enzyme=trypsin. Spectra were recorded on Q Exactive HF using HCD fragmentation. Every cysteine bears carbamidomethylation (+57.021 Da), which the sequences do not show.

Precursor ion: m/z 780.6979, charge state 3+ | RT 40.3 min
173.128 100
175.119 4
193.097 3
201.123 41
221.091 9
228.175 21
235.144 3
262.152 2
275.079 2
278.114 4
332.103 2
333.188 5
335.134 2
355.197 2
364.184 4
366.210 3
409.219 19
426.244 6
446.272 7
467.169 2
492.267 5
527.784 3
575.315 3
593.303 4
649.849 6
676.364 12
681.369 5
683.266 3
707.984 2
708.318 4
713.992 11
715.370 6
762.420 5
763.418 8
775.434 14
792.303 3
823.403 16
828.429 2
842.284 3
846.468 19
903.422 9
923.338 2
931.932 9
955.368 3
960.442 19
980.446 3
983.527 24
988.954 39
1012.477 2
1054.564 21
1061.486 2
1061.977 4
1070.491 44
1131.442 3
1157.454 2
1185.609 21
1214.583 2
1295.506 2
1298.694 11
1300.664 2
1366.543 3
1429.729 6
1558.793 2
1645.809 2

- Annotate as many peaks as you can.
  175.119 y1
262.152 y2
333.188 y3
446.272 y4
575.315 y5
676.364 y6
775.434 y7
846.468 y8
983.527 y9
492.267 y9++
1054.564 y10
527.784 y10++
1185.609 y11
593.303 y11++
1298.694 y12
649.849 y12++
1429.729 y13
715.370 y13++
1645.809 y15
823.403 y15++
903.422 y16++
931.932 y17++
960.442 y18++
988.954 y19++
1070.491 y20++
713.992 y20+++
201.123 b2
364.184 b3
980.446 y19-NH3++
1061.486 y20-H2O++
1061.977 y20-NH3++
173.128 a2
193.097 internal-YG-CO
221.091 internal-YG
275.079 internal-GGC
278.114 internal-YGG
332.103 internal-GGGC
335.134 internal-YGGG
409.219 internal-HAVT

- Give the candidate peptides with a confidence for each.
  TVYGGGCSEMLMAHAVTELASR (0.99)